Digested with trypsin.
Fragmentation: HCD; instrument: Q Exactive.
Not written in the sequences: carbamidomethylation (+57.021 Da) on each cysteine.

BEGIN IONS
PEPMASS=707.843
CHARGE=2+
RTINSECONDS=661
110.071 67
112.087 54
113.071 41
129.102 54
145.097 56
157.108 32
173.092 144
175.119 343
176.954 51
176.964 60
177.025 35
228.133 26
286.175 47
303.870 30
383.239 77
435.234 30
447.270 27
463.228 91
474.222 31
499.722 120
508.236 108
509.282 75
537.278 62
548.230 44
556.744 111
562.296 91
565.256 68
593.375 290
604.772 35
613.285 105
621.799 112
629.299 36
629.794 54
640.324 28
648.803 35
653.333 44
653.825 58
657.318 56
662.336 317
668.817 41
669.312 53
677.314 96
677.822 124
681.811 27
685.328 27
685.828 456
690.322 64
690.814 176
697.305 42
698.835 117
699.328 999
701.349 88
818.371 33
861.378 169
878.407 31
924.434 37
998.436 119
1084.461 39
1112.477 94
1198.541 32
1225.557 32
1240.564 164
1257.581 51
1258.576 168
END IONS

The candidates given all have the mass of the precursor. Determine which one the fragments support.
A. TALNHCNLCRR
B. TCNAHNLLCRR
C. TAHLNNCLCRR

A, namely TALNHCNLCRR. Matched b and y ion counts: 13 for A, 5 for B and 9 for C.

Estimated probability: 99%
Labelled peaks: 110.071 = immonium H, 112.087 = immonium R-NH3, 145.097 = a2+, 157.108 = y1-H2O+, 173.092 = b2+, 175.119 = y1+, 228.133 = internal LN, 286.175 = b3+, 474.222 = y3-NH3+, 499.722 = y7-NH3++, 508.236 = y7++, 509.282 = a5+, 537.278 = b5+, 556.744 = y8-NH3++, 565.256 = y8++, 613.285 = y9-NH3++, 621.799 = y9++, 648.803 = y10-NH3++, 657.318 = y10++, 669.312 = a6+, 697.305 = b6+, 698.835 = parent-H2O++, 699.328 = parent-NH3++, 701.349 = y5-NH3+, 861.378 = y6-NH3+, 878.407 = y6+, 924.434 = b8+, 998.436 = y7-NH3+, 1084.461 = b9+, 1112.477 = y8-NH3+, 1225.557 = y9-NH3+, 1240.564 = b10+